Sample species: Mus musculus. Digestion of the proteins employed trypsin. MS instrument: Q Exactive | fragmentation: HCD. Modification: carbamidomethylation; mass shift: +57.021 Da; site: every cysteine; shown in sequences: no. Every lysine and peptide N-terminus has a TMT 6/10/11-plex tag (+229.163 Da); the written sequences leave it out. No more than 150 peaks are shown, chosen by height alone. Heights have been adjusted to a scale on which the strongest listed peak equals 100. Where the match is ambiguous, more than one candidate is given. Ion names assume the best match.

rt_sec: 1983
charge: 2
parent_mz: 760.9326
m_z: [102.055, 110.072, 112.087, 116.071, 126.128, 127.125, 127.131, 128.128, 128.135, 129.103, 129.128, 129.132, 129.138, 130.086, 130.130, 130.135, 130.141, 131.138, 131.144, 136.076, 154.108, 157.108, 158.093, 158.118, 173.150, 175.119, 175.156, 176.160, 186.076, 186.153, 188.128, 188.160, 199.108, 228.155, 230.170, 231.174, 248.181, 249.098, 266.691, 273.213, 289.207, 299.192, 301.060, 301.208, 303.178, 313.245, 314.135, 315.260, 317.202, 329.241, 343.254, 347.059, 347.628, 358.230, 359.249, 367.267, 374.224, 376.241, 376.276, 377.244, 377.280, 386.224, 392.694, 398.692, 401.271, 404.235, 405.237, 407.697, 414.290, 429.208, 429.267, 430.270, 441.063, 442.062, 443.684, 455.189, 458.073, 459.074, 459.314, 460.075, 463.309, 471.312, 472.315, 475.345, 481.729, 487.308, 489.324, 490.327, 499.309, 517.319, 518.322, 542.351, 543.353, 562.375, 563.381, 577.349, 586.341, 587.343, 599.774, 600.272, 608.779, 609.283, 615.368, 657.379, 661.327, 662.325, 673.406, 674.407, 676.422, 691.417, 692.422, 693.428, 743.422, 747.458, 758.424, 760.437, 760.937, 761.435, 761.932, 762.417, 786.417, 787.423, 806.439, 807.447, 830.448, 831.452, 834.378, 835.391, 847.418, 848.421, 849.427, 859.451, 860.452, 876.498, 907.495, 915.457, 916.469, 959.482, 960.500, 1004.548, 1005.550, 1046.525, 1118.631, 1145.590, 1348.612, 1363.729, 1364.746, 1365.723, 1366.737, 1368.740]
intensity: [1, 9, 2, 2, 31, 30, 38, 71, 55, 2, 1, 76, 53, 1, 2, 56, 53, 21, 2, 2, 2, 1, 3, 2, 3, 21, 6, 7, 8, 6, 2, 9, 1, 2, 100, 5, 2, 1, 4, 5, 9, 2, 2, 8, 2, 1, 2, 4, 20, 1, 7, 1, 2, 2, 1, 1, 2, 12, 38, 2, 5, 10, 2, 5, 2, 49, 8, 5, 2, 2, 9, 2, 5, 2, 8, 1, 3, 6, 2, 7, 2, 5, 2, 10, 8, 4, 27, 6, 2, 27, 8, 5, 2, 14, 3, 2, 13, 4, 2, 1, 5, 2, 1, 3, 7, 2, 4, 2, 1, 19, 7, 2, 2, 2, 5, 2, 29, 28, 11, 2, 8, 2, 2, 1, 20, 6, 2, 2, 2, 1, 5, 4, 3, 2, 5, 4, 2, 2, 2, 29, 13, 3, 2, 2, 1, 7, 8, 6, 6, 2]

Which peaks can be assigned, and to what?
| m/z | ion |
|---|---|
| 376.28 | y1 +K |
| 475.35 | y2 +V |
| 562.38 | y3 +S |
| 691.42 | y4 +E |
| 806.44 | y5 +D |
| 907.50 | y6 +T |
| 1004.55 | y7 +P |
| 317.20 | b1 +S |
| 404.24 | b2 +S |
| 517.32 | b3 +L |
| 830.45 | b6 +PTD |
| 959.48 | b7 +E |
| 1046.53 | b8 +S |
| 1145.59 | b9 +V |
| 359.25 | y1-17 |
| 673.41 | y4-18 |
| 386.22 | b2-18 |
| 499.31 | b3-18 |
| 289.21 | a1 |
| 376.24 | a2 |
| 489.32 | a3 |
| 760.94 | precursor^2 |
| 199.11 | PT internal |
| 314.14 | PTD internal |
| 102.06 | immonium E |
| 230.17 | tag ion |
| 126.13 | reporter |
| 127.13 | reporter |
| 127.13 | reporter |
| 128.13 | reporter |
| 128.14 | reporter |
| 129.13 | reporter |
| 129.13 | reporter |
| 129.14 | reporter |
| 130.13 | reporter |
| 130.14 | reporter |
| 130.14 | reporter |
| 131.14 | reporter |
| 131.14 | reporter |
| 231.17 | tag ion isotope |
| 377.24 | a2 isotope |
| 377.28 | y1 isotope |
| 405.24 | b2 isotope |
| 490.33 | a3 isotope |
| 518.32 | b3 isotope |
| 563.38 | y3 isotope |
| 674.41 | y4-18 isotope |
| 692.42 | y4 isotope |
| 693.43 | y4 2nd isotope |
| 761.44 | precursor^2 isotope |
| 761.93 | precursor^2 2nd isotope |
| 807.45 | y5 isotope |
| 831.45 | b6 isotope |
| 1005.55 | y7 isotope |

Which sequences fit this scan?
SSLPTDESVK, probability 0.99

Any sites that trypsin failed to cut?
The peptide contains none.

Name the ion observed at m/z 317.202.
m/z 317.202 is labelled b1, which refers to the first residue (S), charge 1+.

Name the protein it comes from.
Protein sel-1 homolog 1 (Sel1l, Q9Z2G6), residues 38 to 47.